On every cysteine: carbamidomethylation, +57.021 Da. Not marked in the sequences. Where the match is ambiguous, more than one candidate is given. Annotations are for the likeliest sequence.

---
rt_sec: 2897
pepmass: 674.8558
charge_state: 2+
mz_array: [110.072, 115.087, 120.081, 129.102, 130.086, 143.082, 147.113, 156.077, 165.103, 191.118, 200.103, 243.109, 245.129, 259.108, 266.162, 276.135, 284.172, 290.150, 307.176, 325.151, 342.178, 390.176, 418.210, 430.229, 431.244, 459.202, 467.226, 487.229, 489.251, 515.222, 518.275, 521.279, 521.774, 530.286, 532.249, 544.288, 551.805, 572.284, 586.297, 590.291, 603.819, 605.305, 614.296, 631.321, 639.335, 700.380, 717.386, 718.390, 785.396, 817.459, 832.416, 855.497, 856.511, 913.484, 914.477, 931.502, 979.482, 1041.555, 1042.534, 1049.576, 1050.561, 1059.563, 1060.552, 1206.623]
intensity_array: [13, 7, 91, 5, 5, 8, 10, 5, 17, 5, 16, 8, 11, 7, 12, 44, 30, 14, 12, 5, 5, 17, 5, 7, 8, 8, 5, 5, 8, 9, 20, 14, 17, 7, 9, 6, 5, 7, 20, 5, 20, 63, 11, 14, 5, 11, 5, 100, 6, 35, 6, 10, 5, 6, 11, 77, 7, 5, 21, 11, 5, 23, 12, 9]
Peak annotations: 110.072 -> immonium H; 115.087 -> a2; 120.081 -> immonium F; 129.102 -> y1-H2O; 130.086 -> y1-NH3; 143.082 -> b2; 147.113 -> y1; 243.109 -> int. QN; 266.162 -> y2-H2O; 276.135 -> int. FQ; 284.172 -> y2; 290.150 -> b3; 342.178 -> int. QNV; 390.176 -> int. FQN; 418.210 -> b4; 431.244 -> y3; 459.202 -> int. SSFH; 515.222 -> b5-NH3; 518.275 -> y4; 521.279 -> y9-H2O++; 521.774 -> y9-NH3++; 530.286 -> y9++; 532.249 -> b5; 603.819 -> y10++; 605.305 -> y5; 614.296 -> b6-NH3; 631.321 -> b6; 639.335 -> y11++; 700.380 -> y6-H2O; 718.390 -> y6; 817.459 -> y7; 913.484 -> y8-H2O; 914.477 -> y8-NH3; 931.502 -> y8; 1041.555 -> y9-H2O; 1042.534 -> y9-NH3; 1059.563 -> y9; 1206.623 -> y10
Sequence: AAFQNVISSFHK
How sure: confident
Molecular formula: C62H93N17O17
Theoretical neutral mass: 1347.6935 Da
Precursor mass error: +2.6 ppm

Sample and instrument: Origin (species): Homo sapiens. Fragmentation: HCD.